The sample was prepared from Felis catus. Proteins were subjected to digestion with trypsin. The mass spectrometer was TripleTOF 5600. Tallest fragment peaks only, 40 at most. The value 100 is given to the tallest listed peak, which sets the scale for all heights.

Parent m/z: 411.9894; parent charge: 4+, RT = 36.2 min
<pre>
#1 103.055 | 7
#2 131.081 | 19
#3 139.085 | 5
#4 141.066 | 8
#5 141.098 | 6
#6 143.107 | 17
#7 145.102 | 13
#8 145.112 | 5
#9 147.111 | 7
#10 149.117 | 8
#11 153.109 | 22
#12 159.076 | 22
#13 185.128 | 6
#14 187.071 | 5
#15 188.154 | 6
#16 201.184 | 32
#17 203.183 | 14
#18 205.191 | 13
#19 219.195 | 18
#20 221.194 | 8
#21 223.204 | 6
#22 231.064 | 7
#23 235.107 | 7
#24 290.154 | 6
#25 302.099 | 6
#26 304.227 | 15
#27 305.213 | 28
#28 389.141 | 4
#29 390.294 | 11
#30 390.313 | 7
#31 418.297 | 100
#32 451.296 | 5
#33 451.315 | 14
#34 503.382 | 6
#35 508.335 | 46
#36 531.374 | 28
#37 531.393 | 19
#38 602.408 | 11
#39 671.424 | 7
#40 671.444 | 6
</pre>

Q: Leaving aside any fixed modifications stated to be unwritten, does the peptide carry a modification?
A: Yes, this peptide has an iTRAQ 8-plex tag on the N-terminus and an iTRAQ 8-plex tag on K10.

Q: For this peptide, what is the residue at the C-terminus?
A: K (lysine).

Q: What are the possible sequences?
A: [+304.2054]-LLASADDFGK[+304.2054] 0.99

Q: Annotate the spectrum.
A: 451.315 is y1 +K[+304.2054]; 508.335 is y2 +G; 418.297 is b1 +[+304.2054]-L; 531.374 is b2 +L; 602.408 is b3 +A; 671.444 is b4-H2O; 390.294 is a1; 503.382 is a2

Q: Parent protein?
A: EMAP like 2 (EML2, A0ABI8AKQ9), residues 787 to 796.

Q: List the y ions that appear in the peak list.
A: y1 and y2.